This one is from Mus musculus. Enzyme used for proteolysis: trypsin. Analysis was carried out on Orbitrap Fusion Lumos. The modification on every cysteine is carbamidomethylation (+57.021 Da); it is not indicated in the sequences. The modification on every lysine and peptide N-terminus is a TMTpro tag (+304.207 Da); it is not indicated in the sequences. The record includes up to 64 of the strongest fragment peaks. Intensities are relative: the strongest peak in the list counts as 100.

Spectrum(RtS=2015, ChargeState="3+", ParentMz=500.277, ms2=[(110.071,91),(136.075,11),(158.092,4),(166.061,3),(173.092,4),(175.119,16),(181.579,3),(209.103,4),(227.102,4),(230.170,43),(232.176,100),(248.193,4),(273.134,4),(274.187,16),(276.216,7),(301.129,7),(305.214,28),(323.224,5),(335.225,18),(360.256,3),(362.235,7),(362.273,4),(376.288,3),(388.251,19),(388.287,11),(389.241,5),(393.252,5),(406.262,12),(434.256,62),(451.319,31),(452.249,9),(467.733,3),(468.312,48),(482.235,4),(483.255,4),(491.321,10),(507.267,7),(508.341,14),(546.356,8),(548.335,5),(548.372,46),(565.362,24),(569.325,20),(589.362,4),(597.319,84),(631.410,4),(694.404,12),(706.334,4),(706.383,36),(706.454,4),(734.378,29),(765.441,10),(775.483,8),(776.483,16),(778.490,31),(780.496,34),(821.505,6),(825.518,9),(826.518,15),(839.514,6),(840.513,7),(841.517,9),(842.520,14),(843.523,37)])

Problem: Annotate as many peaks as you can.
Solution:
451.319  y1
508.341  y2
565.362  y3
694.404  y4
765.441  y5
434.256  b1
597.319  b2
734.378  b3
467.733  b5^2+
548.335  y3-17
406.262  a1
569.325  a2
706.383  a3
209.103  internal-HA
273.134  internal-YH-28
301.129  internal-YH
110.071  imm H
136.075  imm Y
305.214  whole tag

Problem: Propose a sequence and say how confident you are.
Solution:
1. EYHAEGGK - near certain

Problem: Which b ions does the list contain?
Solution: b1, b2, b3 and b5.

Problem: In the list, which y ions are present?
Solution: y1, y2, y3, y4 and y5.